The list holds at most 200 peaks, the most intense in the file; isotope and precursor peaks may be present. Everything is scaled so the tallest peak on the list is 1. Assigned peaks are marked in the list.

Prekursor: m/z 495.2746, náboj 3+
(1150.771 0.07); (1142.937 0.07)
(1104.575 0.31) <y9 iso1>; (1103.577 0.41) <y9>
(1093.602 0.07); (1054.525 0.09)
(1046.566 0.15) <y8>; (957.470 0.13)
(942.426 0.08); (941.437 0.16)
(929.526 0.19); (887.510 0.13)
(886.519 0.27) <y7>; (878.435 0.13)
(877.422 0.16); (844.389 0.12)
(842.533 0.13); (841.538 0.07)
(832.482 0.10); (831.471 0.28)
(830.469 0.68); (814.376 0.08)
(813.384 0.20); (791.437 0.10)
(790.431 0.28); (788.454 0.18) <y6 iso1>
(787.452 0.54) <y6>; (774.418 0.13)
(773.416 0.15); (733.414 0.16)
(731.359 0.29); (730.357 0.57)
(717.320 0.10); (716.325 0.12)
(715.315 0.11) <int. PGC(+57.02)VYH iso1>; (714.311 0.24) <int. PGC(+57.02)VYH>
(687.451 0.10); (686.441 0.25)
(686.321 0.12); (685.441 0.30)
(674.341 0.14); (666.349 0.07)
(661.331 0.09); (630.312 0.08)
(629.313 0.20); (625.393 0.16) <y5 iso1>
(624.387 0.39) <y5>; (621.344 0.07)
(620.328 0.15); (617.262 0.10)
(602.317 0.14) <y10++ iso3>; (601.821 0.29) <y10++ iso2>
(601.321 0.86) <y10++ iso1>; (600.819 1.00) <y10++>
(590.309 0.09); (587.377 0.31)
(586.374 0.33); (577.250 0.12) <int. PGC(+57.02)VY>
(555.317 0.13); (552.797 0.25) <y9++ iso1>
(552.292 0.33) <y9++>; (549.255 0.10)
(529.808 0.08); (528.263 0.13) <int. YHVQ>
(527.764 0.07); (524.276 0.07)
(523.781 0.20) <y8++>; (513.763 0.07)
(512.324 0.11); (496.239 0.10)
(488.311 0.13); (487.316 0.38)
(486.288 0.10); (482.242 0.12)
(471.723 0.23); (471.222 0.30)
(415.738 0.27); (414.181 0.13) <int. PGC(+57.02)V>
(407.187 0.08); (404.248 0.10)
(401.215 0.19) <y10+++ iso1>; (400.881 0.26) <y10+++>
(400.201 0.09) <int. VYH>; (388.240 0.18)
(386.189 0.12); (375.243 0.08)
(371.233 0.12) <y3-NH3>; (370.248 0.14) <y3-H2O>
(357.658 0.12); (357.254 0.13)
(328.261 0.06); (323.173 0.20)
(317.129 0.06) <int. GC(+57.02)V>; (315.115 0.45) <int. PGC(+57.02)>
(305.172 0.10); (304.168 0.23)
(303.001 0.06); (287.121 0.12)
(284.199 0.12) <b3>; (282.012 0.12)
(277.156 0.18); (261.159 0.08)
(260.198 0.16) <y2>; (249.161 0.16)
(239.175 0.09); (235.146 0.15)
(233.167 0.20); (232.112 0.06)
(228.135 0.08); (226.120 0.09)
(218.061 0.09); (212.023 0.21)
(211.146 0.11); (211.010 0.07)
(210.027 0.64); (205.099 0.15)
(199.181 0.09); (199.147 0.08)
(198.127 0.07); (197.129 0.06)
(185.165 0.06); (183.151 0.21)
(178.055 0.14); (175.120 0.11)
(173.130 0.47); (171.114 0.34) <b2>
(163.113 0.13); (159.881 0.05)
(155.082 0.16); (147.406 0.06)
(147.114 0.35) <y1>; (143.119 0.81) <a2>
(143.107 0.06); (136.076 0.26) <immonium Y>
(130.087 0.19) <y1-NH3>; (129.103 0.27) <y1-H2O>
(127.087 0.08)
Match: GLLPGC(+57.02)VYHVQLK, near certain, 99%
Molecular formula: C68H110N18O17S
Theoretical neutral mass: 1482.8017 Da
Cleavages seen: 9 of 12
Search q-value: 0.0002
Observed mass: 1482.802 Da
Stretches of unproven order: G1-L2, H9-Q11

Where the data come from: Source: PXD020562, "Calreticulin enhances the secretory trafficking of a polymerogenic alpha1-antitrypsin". The specimen is from Homo sapiens. The sample: strain: Huh7.5; material: hepatoma cells; treatment: transfected with eYFP-ATZ; extract: GFP-Trap pull-down of eYFP-ATZ. The digest was prepared with trypsin. The spectra were recorded with HCD fragmentation.